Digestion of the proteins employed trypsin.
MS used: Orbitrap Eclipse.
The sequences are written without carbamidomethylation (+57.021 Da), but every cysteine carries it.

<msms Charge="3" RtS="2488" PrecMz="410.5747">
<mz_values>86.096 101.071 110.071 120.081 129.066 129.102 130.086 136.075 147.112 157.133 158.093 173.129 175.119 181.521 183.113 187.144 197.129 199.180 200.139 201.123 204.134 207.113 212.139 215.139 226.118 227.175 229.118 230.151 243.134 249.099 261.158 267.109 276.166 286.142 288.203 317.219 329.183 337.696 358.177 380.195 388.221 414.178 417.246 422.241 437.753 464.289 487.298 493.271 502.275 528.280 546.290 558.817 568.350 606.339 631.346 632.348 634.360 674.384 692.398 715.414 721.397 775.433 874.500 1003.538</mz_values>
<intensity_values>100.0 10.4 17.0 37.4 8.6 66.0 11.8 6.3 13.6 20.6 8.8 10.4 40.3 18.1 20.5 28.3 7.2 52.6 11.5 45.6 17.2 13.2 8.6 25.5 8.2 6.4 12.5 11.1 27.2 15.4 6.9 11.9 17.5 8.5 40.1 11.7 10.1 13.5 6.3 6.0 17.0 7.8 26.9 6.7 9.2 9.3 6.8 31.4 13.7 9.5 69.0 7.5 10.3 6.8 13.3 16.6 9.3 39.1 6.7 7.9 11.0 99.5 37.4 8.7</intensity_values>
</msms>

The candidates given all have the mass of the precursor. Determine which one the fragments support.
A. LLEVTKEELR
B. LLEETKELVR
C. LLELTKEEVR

Chosen: A (LLEVTKEELR). Match counts for b and y ions: 14 for A, 7 for B and 7 for C.

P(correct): 0.99
Ion assignments: imm(L/I) = 86.10; y1-NH3 = 158.09; VT-CO internal = 173.13; y1 = 175.12; VT-H2O internal = 183.11; a2 = 199.18; VT internal = 201.12; TK-H2O internal = 212.14; LE-CO internal = 215.14; b2 = 227.18; EV internal = 229.12; TK internal = 230.15; LE internal = 243.13; y2 = 288.20; y5-NH3++ = 329.18; y5++ = 337.70; y6++ = 388.22; y3 = 417.25; y7++ = 437.75; y8-H2O++ = 493.27; y8++ = 502.28; y4-H2O = 528.28; y4 = 546.29; y9++ = 558.82; y5 = 674.38; y6 = 775.43; y7 = 874.50; y8 = 1003.54